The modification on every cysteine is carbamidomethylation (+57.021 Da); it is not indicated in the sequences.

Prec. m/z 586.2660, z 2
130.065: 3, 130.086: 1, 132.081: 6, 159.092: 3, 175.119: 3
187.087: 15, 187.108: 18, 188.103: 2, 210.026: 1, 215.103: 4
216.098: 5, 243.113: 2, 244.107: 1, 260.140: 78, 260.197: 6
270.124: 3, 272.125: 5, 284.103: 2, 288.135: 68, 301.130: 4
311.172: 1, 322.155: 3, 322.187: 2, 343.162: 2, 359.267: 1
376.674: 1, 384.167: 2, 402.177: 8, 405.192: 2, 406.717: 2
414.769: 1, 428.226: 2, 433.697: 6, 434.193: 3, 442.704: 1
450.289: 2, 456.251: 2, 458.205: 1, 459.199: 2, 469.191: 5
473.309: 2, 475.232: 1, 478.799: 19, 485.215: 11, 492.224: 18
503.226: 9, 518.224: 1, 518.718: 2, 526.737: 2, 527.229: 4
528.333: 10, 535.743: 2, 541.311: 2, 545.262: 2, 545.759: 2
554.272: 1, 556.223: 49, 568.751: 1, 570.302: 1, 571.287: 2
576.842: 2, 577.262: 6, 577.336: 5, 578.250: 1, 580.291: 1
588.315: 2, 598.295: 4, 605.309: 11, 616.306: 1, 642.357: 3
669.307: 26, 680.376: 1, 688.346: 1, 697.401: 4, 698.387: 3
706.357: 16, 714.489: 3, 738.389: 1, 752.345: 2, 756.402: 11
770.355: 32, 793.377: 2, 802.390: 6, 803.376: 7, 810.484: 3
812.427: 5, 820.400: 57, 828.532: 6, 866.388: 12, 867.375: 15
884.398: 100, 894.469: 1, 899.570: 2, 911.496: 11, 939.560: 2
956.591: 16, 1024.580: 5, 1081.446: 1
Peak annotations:
mz,ion
175.119,y1
322.155,y2
469.191,y3
556.223,y4
669.307,y5
770.355,y6
884.398,y7
442.704,y7^2
535.743,y8^2
288.135,b2
402.177,b3
503.226,b4
616.306,b5
405.192,y3-CH4SO
492.224,y4-CH4SO
605.309,y5-CH4SO
706.357,y6-CH4SO
752.345,y6-H2O
376.674,y6-H2O^2
820.400,y7-CH4SO
866.388,y7-H2O
867.375,y7-NH3
433.697,y7-H2O^2
434.193,y7-NH3^2
526.737,y8-H2O^2
527.229,y8-NH3^2
270.124,b2-H2O
384.167,b3-H2O
485.215,b4-H2O
598.295,b5-H2O
260.140,a2
475.232,a4
588.315,a5
577.262,precursor-H2O^2
188.103,int. NT-CO
216.098,int. NT
301.130,int. WN
159.092,immonium W
Possible peptides: {"TWNTISM[+15.9949]M[+15.9949]R": "almost certain, 99%"}
Chemical formula: C48H78N14O16S2; Error: +1.1 ppm; Share of listed intensity explained: 71%; Bond coverage: 8 of 8; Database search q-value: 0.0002; Organism: Dehalococcoides mccartyi

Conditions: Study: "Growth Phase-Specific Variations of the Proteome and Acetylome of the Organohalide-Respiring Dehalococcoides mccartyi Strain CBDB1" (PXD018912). The biological source of the sample is Dehalococcoides mccartyi CBDB1. Recorded for this sample: strain: CBDB1; material: cells; medium: carbonate-buffered synthetic medium with acetate, hydrogen and 1,2,3-trichlorobenzene. Cleavage enzyme: trypsin.